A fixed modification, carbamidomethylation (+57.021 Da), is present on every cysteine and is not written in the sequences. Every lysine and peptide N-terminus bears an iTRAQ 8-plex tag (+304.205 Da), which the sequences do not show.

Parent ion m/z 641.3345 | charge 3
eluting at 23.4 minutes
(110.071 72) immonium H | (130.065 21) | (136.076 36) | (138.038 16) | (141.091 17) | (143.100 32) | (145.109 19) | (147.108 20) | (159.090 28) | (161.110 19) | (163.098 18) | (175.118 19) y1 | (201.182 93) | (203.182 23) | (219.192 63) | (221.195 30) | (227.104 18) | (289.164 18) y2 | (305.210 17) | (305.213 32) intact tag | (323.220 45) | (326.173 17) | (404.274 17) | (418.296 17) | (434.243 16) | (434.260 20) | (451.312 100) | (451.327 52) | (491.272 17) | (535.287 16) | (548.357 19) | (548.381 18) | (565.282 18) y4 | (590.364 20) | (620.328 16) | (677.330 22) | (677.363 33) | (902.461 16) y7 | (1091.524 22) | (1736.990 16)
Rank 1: TETLAAESHLFENR, 0.90
Elemental formula: C76[13C]7H132N23[15N]O28
Theoretical neutral mass: 1920.9848 Da
Matched intensity: 15%

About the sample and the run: Organism of origin: Arachis hypogaea. The sample: run type: fraction series; material: shell; extract: high-pH reversed-phase peptide fraction; itraq channels: mixed treatment conditions. The digesting enzyme was trypsin. Spectra from TripleTOF 5600.